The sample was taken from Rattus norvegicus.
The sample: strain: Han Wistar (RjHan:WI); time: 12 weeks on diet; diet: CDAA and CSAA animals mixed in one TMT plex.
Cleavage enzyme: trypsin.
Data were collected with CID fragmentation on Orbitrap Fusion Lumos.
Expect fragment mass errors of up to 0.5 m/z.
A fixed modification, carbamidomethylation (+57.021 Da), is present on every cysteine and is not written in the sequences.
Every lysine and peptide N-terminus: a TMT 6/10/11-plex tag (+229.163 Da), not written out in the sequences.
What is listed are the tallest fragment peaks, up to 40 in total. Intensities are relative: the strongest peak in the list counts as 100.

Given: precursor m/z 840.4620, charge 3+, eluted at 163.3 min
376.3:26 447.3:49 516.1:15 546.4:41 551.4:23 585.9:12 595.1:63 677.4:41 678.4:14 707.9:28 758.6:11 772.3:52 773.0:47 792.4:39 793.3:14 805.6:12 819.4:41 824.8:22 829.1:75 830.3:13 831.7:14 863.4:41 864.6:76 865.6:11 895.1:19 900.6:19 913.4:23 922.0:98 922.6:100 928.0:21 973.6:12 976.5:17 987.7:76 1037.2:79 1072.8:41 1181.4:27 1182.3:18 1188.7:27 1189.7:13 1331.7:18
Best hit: TKMPNASPEELADMVAK
Chance of being right: 99%
Could also be: nothing close
Calculated mass: 2518.3744 Da
Bond coverage: 12 of 16
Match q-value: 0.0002
Protein: Vitamin D-binding protein (Gc, P04276)
Residues: 428-444
Precursor neutral mass: 2518.364 Da
Stretches of unproven order: T1-M3, P4-N5, P8-E9
Peaks accounted for: y1 at 376.3 | y2 at 447.3 | b5(2+) at 516.1 | y3 at 546.4 | b6(2+) at 551.4 | b7(2+) at 595.1 | y4 at 677.4 | y4 M+1 at 678.4 | b9(2+) at 707.9 | b10(2+) at 772.3 | y5 at 792.4 | y5 M+1 at 793.3 | b3 at 819.4 | b11(2+) at 829.1 | y6 at 863.4 | b12(2+) at 864.6 | b13-NH3(2+) or b13-H2O(2+) at 913.4 | b13(2+) at 922.0 | y7 at 976.5 | b14(2+) at 987.7 | b15(2+) at 1037.2 | b16(2+) at 1072.8 | b7 at 1188.7 | b7 M+1 at 1189.7 | y10 at 1331.7